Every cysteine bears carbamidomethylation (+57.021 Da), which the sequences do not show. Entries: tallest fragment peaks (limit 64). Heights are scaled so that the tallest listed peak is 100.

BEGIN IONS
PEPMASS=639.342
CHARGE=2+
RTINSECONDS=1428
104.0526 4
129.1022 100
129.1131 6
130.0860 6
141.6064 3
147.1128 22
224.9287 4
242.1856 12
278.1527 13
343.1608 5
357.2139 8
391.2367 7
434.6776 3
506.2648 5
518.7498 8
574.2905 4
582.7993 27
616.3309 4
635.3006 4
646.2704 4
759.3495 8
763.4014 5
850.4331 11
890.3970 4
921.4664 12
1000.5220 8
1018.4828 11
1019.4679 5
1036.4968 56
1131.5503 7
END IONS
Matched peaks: 104.0526 immonium M | 129.1022 y1-H2O | 130.0860 y1-NH3 | 147.1128 y1 | 242.1856 b2 | 278.1527 y2 | 357.2139 b3 | 391.2367 y3 | 506.2648 y4 | 518.7498 y9^2 | 574.2905 y10-NH3^2 | 582.7993 y10^2 | 635.3006 y5 | 763.4014 y6 | 850.4331 y7 | 921.4664 y8 | 1000.5220 b9 | 1018.4828 y9-H2O | 1019.4679 y9-NH3 | 1036.4968 y9
Best hit: LKDASKEDIMK - 99%
Molecular formula: C54H96N14O19S
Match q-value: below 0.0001
Precursor neutral mass: 1276.669 Da
Residues whose order the peaks leave open: none

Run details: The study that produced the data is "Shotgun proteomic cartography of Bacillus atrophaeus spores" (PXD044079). The sample was taken from Bacillus atrophaeus ATCC 9372. Experimental condition: strain: ATCC 9372; material: spores; extract: SDS-PAGE single band, trypsin digest. The protease here was trypsin. The experiment used Q Exactive HF as its mass spectrometer.